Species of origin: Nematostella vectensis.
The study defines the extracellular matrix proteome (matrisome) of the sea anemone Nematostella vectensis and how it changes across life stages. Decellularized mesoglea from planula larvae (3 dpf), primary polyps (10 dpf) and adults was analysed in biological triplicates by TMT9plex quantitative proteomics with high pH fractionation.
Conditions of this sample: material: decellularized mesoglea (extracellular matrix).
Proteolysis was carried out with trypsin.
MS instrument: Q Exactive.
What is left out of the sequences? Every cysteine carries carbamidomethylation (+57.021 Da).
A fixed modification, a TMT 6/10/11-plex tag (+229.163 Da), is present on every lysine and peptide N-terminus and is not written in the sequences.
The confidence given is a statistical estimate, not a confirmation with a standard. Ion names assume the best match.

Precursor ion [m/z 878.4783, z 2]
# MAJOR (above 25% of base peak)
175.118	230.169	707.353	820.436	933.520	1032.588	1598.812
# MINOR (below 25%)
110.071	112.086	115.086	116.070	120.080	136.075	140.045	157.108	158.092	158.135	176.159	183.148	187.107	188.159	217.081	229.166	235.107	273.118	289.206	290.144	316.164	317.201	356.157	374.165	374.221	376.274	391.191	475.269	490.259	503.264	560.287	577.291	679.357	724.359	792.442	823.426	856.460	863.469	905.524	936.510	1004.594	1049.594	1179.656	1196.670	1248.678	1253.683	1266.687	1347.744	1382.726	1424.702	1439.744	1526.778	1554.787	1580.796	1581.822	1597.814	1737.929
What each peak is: y1 +R at 175.118; y2 +D at 290.144; y3 +T at 391.191; y4 +V at 490.259; y5 +S at 577.291; y6 +F at 724.359; y7 +V at 823.426; y8 +L at 936.510; y9 +L at 1049.594; y10 +F at 1196.670; y11 +G at 1253.683; y12 +E at 1382.726; y13 +G at 1439.744; b1 +S at 317.201; b2 +G at 374.221; b3 +E at 503.264; b4 +G at 560.287; b5 +F at 707.353; b6 +L at 820.436; b7 +L at 933.520; b8 +V at 1032.588; b9 +F at 1179.656; b10 +S at 1266.687; b13 +VTD at 1581.822; y1-18 at 157.108; y1-17 at 158.092; y2-17 at 273.118; y3-17 at 374.165; b10-18 at 1248.678; b11-18 at 1347.744; a1 at 289.206; a3 at 475.269; a5 at 679.357; a6 at 792.442; a7 at 905.524; a8 at 1004.594; internal-SV at 187.107; internal-TD at 217.081; internal-FS at 235.107; immonium R-17 at 112.086; immonium F at 120.080; intact tag at 230.169
Proposed peptide: SGEGFLLVFSVTDR
Assignment confidence: 0.99
Could also be: n/a
Molecular formula: C77[13C]4H127N18[15N]O24 | Precursor error: +0.8 ppm | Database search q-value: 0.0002 | Source protein: Small monomeric GTPase (NEMVEDRAFT_v1g187679, A7SAS1) | Order not shown by the fragments: none